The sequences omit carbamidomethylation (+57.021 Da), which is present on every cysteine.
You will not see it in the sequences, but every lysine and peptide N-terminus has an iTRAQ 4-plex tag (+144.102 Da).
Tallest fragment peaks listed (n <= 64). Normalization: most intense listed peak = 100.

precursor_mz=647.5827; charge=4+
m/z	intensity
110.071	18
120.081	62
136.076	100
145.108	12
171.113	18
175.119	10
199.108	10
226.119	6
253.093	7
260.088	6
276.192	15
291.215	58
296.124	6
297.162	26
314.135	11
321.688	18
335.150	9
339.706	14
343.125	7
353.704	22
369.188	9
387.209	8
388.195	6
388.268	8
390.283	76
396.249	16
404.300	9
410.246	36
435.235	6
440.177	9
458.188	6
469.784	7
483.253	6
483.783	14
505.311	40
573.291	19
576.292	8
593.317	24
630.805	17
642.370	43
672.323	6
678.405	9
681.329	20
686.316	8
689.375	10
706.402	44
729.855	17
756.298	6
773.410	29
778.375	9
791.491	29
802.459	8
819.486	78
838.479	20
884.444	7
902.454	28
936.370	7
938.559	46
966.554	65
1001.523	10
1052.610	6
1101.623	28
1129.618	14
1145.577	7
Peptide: RYELLFYPTDGSVEMHDVK
Conf.: near certain
Runners-up: none
PTMs: only the fixed ones
Chemical formula: C112[13C]6H179N27[15N]2O34S
Monoisotopic mass: 2586.3032 Da
Mass error: -0.6 ppm
Backbone bonds with an ion: 15 of 18
Protein: Nucleoside diphosphate kinase homolog 7 (Nme7, Q9QXL8)
Residues: 42-60
Measured neutral mass: 2586.302 Da
Order taken from the database: R1-E3, G11-S12
Peak assignments: imm. Y = 136.076, b(5) = 819.486, y(2) = 390.283, b(6) = 966.554, imm. F = 120.081, y(1) = 291.215, a(6) = 938.559, b(4) = 706.402, y(4) = 642.370, y(3) = 505.311, b(5)^2+ = 410.246, a(5) = 791.491, y(5) = 773.410, a(7) = 1101.623, y(6) = 902.454, b(3)^2+ = 297.162, b(3) = 593.317, b(4)^2+ = 353.704, y(11)^2+ = 681.329, y(9)^2+ = 573.291, internal-PT-28 = 171.113, y(4)^2+ = 321.688, imm. H = 110.071, y(12)^2+ = 729.855, y(10)^2+ = 630.805, b(7) = 1129.618, b(6)^2+ = 483.783, cleaved tag = 145.108, internal-PTD = 314.135, b(4)-17 = 689.375, internal-PT = 199.108, y(7) = 1001.523, a(4) = 678.405, b(3)-17 = 576.292, y(5)^2+ = 387.209, b(5)-17 = 802.459, y(9) = 1145.577, y(6)-18 = 884.444, internal-HD = 253.093, y(11)-18^2+ = 672.323, internal-DGS = 260.088, internal-PTDGS = 458.188, internal-PTD-18 = 296.124

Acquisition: Taxonomy: Mus musculus. The sample: material: sperm; itraq mix: Cmtm4 knockout and wild type. Proteins were subjected to digestion with trypsin. Measurements were performed with Q Exactive as the instrument.